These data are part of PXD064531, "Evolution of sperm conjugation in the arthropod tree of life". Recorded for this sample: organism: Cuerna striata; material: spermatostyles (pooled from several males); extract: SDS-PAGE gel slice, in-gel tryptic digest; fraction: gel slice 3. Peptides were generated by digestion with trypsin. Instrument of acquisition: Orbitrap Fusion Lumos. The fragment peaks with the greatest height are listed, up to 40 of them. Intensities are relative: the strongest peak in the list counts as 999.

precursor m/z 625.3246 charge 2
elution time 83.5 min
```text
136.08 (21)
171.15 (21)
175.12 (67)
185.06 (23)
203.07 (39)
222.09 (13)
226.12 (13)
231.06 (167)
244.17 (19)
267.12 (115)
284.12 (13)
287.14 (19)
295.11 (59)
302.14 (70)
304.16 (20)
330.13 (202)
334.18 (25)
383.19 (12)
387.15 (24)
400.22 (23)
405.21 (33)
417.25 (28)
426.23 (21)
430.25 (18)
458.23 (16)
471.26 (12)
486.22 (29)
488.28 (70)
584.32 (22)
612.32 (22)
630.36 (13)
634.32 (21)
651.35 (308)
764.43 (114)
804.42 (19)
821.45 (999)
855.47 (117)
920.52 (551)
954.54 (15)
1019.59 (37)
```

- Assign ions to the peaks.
  Imm-Y	136.08
y1	175.12
a2	203.07
b2	231.06
y2-NH3	287.14
a3	302.14
y2	304.16
b3	330.13
int. GIY	334.18
y3-NH3	400.22
int. GIYA	405.21
y3	417.25
a5	458.23
y4-NH3	471.26
b5	486.22
y4	488.28
y5-NH3	634.32
y5	651.35
y6	764.43
y7-NH3	804.42
y7	821.45
y8	920.52
y9	1019.59

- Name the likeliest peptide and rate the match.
  DDVVGIYALER [confident, 99%]
Probable co-eluting peptide: MYVPQSLWPK, 2+, precursor 624.83. Ions: y2 244.17, b2 295.11, y3 430.25, y5 630.36, y7 855.47, y8 954.54